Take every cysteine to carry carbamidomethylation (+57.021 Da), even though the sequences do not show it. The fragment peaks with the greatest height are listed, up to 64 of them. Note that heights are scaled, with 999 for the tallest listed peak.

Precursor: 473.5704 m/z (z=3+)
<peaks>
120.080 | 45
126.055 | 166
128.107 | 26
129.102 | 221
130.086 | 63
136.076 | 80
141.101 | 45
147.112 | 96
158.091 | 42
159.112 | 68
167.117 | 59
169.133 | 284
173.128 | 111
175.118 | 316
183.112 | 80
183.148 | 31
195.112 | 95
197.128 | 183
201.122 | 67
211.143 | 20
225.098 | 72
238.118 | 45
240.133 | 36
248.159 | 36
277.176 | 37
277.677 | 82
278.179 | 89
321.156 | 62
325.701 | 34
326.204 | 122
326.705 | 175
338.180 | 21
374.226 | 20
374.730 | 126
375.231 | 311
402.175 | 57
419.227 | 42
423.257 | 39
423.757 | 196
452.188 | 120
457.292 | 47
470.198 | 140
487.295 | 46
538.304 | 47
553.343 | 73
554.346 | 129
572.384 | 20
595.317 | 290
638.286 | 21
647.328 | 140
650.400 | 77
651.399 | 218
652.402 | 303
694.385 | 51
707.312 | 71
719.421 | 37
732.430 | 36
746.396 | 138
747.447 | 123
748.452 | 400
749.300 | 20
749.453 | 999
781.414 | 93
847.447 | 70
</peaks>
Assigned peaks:
m/z 175.118: y1
m/z 338.180: y2
m/z 595.317: y5
m/z 694.385: y6
m/z 781.414: y7
m/z 225.098: b2
m/z 470.198: b5
m/z 638.286: b7
m/z 158.091: y1-NH3
m/z 321.156: y2-NH3
m/z 452.188: b5-H2O
m/z 707.312: b8-H2O
m/z 136.076: Y immonium
Call: HSSGTPASVGSLYR - 99%
Modified residues: none
Chemical formula: C60H95N19O21
Precursor error: -4.0 ppm
Explained intensity: 19%
Residues whose order the peaks leave open: H1-S2, S3-T5, P6-A7, G10-L12

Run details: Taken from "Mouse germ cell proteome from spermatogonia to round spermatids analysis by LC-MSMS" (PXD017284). The origin of the sample is Mus musculus. Proteomic profiling of mouse male germ cells isolated at nine sub-stages of spermatogenesis, from spermatogonia through meiosis to round spermatids. Each sample's peptides were split into five high-pH fractions and each fraction was analysed three times. Sample conditions: material: male germ cells; fraction: fraction 4. The protein sample was treated with trypsin for digestion. Instrument: Q Exactive HF, HCD.